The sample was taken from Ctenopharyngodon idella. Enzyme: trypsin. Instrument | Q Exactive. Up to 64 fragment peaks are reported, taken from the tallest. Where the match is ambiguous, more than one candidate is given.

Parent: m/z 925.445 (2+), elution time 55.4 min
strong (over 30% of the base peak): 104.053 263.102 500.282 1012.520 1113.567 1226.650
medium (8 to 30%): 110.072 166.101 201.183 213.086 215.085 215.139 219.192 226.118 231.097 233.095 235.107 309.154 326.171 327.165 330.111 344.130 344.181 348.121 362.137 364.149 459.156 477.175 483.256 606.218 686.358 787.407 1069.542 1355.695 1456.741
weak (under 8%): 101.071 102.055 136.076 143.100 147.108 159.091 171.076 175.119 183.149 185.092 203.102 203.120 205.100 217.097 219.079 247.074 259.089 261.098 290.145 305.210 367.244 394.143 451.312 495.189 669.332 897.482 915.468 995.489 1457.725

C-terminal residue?
Aspartate, D.

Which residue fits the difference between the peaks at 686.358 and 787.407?
The residue mass of threonine (T) is 101.048, which matches the gap of 101.049.

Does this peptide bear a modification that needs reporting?
Nope.

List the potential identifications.
FDMTEITPQTWPLRD
Match probability: 0.99
Competing matches: -

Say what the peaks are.
immonium Q 101.07 | immonium E 102.06 | immonium M 104.05 | immonium W 159.09 | internal-TE-CO 203.10 | internal-MT-CO 205.10 | internal-TE-H2O 213.09 | internal-MT-H2O 215.09 | internal-IT 215.14 | internal-DM-CO 219.08 | internal-PQ 226.12 | internal-TE 231.10 | internal-MT 233.10 | a2 235.11 | internal-DM 247.07 | b2 263.10 | y2 290.15 | internal-TPQ-H2O 309.15 | internal-TEI-H2O 326.17 | internal-TPQ 327.17 | internal-DMT-H2O 330.11 | internal-MTE-H2O 344.13 | internal-TEI 344.18 | internal-DMT 348.12 | internal-MTE 362.14 | internal-PLR 367.24 | b3 394.14 | b4-H2O 477.18 | y4-NH3 483.26 | b4 495.19 | y4 500.28 | b5-H2O 606.22 | y5-NH3 669.33 | y5 686.36 | y6 787.41 | y7 915.47 | y8-NH3 995.49 | y8 1012.52 | y9 1113.57 | y10 1226.65 | y11 1355.70 | y12 1456.74